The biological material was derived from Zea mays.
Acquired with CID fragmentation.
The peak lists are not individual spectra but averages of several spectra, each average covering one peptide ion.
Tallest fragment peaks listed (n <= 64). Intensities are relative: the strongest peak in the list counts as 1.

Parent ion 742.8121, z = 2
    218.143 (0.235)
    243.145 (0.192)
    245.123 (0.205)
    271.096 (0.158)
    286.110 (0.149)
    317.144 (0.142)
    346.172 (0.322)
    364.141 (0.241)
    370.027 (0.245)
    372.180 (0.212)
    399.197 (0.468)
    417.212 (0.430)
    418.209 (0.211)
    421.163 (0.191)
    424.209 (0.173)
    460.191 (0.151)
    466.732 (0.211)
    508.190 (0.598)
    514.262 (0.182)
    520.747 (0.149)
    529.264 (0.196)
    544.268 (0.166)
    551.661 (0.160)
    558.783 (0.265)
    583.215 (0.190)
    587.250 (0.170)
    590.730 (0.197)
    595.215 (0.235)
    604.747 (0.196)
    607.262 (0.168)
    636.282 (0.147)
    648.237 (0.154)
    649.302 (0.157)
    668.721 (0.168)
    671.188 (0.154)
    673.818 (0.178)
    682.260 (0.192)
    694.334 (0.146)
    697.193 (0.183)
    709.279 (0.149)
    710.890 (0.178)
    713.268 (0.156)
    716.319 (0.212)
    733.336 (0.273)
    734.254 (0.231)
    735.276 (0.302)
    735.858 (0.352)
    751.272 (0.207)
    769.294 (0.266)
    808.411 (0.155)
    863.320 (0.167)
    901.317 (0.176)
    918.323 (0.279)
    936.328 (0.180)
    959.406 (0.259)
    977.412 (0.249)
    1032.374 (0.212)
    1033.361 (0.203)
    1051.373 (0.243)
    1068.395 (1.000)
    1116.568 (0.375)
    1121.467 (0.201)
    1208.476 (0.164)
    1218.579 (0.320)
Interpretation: LMTAPSDSSSSGSSGN (firm, 99%)
Monoisotopic mass: 1483.6097 Da; Backbone bonds with an ion: 11 of 15; Stretches of unproven order: L1-M2, S6-D7, S14-N16
Identified fragments:
y4 364.141
y5 421.163
y6 508.190
y7 595.215
y8 682.260
y9 769.294
y12 1068.395
b2 245.123
b3 346.172
b4 417.212
b5 514.262
b7 716.319
b10 977.412
b12 1121.467
b13 1208.476
y9-18 751.272
y12-17 1051.373
b4-18 399.197
b10-18 959.406
b4 iso1 418.209